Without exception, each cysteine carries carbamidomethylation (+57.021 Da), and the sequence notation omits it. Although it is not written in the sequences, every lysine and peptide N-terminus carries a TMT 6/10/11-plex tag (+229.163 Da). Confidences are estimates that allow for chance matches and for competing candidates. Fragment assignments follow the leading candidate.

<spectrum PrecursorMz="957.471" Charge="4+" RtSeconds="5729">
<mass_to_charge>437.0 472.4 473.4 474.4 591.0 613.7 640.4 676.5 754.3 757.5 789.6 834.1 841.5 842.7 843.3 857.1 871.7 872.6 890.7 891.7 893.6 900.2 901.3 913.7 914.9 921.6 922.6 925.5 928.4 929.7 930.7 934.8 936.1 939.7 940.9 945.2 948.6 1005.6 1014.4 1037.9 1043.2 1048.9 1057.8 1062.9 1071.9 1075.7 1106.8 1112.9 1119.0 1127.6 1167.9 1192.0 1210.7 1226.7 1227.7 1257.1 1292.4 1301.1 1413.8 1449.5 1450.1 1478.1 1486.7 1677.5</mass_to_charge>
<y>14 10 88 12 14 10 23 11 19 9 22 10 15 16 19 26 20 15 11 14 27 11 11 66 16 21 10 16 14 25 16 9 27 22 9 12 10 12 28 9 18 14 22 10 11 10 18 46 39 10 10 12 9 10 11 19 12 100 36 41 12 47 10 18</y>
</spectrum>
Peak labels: y6 2+ 437.0, y2 473.4, y2 iso1 474.4, b8 2+ 591.0, b9 2+ 640.4, y5-H2O 757.5, b5 841.5, y15 2+ 857.1, b14 2+ 871.7, y7 929.7, y7 iso1 930.7, b17 2+ 1014.4, y19 2+ 1043.2, b18 2+ 1057.8, y20 2+ 1071.9, y10 1226.7, b22 2+ 1257.1, b23 2+ 1301.1, b25 2+ 1413.8, b26 2+ 1449.5, b27 2+ 1478.1, b31 2+ 1677.5
Assignment: HLDM(+15.99)VLPEVASSCGPSTSPSNTSPEAGPSSQPK via the M+1 peak
Reliability: 0.15
Close rivals: HLDM(+15.99)VLPEVASSCGPSTSPSN(+0.98)TSPEAGPSSQPK 0.15
A deamidated peptide is hard to tell from a heavier isotope of the unmodified one.
Observed mass: 3825.855 Da (M+1 peak)

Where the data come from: The biological material was derived from Homo sapiens. Conditions of this sample: run type: fraction series; strain: Jurkat; material: cells; health: T-cell acute lymphoblastic leukemia cell line; time: 4 hours; tmt channels: vehicle (DMSO) x3, ALV1 1 µM, ALV2 1 µM; fraction: 10. The digesting enzyme was trypsin. Run on Orbitrap Fusion Lumos, fragmented with CID. Fragment masses are of low resolution, good to about 0.5 m/z.